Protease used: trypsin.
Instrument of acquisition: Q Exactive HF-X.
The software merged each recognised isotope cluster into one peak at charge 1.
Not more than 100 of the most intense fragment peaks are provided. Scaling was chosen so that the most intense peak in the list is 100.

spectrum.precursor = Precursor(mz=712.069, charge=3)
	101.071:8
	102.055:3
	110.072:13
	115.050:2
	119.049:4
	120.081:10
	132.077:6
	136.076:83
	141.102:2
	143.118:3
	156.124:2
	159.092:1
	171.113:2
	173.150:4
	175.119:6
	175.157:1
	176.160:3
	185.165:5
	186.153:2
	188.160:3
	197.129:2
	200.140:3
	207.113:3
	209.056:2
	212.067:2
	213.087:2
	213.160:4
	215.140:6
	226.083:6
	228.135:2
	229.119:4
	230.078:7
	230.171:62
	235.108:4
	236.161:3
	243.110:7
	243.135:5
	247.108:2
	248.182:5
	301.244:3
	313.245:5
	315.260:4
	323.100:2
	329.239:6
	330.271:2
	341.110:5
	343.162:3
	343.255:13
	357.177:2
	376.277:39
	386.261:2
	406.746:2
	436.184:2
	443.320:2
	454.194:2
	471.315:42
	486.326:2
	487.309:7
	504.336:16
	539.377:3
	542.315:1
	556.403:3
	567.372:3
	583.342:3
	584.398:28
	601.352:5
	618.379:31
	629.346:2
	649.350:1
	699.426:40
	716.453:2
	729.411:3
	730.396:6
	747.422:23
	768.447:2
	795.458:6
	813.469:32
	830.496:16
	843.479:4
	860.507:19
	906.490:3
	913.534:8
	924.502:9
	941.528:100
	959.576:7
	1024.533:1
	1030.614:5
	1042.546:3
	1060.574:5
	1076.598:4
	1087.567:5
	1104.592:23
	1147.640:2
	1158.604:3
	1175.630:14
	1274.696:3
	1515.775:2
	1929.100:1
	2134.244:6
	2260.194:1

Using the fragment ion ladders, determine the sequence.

For precursor m/z 712.069 and charge 3+: neutral mass 2133.185 Da.

From a start of water plus a proton (19.018), the y ions read from the C-terminal end:
y1 376.277: +357.259 = K(+229.16)
y2 504.336: +128.059 = Q
y3 618.379: +114.043 = N
y4 747.422: +129.043 = E
y5 860.507: +113.085 = L/I
y6 959.576: +99.069 = V
y7 1030.614: +71.038 = A
Subtract the last y ion from the whole peptide (MH+): 1103.58 = an unread stretch

The b series is read from the N-terminus and starts from a proton (1.007):
b1 343.255: +342.248 = L/I with the terminal +229.16
b2 471.315: +128.060 = Q
b3 584.398: +113.083 = L/I
b4 699.426: +115.028 = D
b5 813.469: +114.043 = N
b6 941.528: +128.059 = Q
b7 1104.592: +163.064 = Y
b8 1175.630: +71.038 = A
b9 1274.696: +99.066 = V

The matching sequence is [TMT6plex]-LQLDNQYAVLENQK[TMT6plex], which has a calculated mass of 2133.184 Da. Caveat: nothing in these steps tells L from I.

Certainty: 0.99
Annotated peaks: imm. Q (101.071), imm. E (102.055), imm. Y (136.076), internal AV-CO (143.118), internal AV (171.113), internal VL-CO (185.165), internal YA-CO (207.113), internal VL (213.160), internal LE-CO (215.140), internal LD (229.119), internal DN (230.078), cleaved tag (230.171), internal YA (235.108), internal NQ (243.110), internal LE (243.135), a1 (315.260), internal LDN (343.162), b1 (343.255), internal QLD (357.177), y1 (376.277), a2 (443.320), b2 (471.315), y2-H2O (486.326), y2-NH3 (487.309), y2 (504.336), a3 (556.403), b3-NH3 (567.372), b3 (584.398), y3-NH3 (601.352), y3 (618.379), b4 (699.426), y4-H2O (729.411), y4-NH3 (730.396), y4 (747.422), b5-H2O (795.458), b5 (813.469), y5-NH3 (843.479), y5 (860.507), a6 (913.534), b6-NH3 (924.502), b6 (941.528), y6 (959.576), y7 (1030.614), a7 (1076.598), b7-NH3 (1087.567), b7 (1104.592), a8 (1147.640), b8-NH3 (1158.604), b8 (1175.630), b9 (1274.696)